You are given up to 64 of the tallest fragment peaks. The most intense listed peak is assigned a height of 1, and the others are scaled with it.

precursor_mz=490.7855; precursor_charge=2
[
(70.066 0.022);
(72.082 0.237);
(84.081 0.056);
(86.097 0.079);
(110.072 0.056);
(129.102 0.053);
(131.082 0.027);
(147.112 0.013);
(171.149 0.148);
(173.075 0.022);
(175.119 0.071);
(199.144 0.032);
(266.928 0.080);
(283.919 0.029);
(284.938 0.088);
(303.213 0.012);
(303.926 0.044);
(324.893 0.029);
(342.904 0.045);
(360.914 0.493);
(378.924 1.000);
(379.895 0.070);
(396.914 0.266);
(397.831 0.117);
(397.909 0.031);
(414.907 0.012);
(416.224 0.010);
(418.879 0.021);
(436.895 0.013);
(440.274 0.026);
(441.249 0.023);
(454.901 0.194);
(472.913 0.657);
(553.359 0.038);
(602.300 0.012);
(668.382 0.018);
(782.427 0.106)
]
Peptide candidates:
  VVNDIHKR, 0.99
Formula: C42H73N15O12
Backbone bonds with an ion: 7 of 7
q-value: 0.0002
Residues whose order the peaks leave open: none
Fragment annotation: 72.082 imm(V), 84.081 imm(K-NH3), 86.097 imm(L/I), 110.072 imm(H), 171.149 a2+, 175.119 y1+, 199.144 b2+, 303.213 y2+, 440.274 y3+, 441.249 y7++, 553.359 y4+, 668.382 y5+, 782.427 y6+

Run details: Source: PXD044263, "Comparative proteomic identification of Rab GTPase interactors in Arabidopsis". Sample source (organism): Arabidopsis thaliana. Sample details: strain: Col-0; material: roots; treatment: naphthyl acetic acid; dose: 5 µM; time: 3 days after treatment (17 days growth); medium: 0.3x Murashige and Skoog, 1% sucrose, liquid; extract: anti-GFP co-immunoprecipitation of crosslinked microsomes. The proteins underwent trypsin digestion. Analysis was carried out on Q Exactive.